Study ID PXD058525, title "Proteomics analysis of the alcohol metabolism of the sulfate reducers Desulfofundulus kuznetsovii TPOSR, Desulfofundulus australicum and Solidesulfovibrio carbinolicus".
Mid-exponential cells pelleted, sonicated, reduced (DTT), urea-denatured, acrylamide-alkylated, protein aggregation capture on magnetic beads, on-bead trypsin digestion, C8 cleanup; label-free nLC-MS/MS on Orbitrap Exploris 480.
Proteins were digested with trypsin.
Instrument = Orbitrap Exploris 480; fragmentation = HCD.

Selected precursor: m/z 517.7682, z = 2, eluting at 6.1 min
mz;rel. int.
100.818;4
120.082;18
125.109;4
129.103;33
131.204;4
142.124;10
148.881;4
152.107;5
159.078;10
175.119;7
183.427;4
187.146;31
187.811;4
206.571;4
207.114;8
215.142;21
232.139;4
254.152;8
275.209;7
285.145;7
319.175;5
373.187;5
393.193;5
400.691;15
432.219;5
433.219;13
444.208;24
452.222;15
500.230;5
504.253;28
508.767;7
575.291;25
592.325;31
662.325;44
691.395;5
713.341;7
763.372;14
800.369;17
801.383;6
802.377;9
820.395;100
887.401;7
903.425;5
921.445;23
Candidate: LTGTSAANSGR 99%
Mods: none; Molecular formula: C40H71N15O17; Calculated monoisotopic mass: 1033.5152 Da; Mass error: +6.4 ppm; Bonds covered: 10 of 10; Specificity: one end was not made by the enzyme
Peak identities:
175.12 → y1
232.14 → y2
319.18 → y3
433.22 → y4
504.25 → y5
575.29 → y6
662.33 → y7
763.37 → y8
820.40 → y9
921.45 → y10
215.14 → b2
373.19 → y8-H2O^2
802.38 → y9-H2O
903.43 → y10-H2O
452.22 → y10-H2O^2
254.15 → b3-H2O
187.15 → a2
508.77 → p-H2O^2
159.08 → int. TG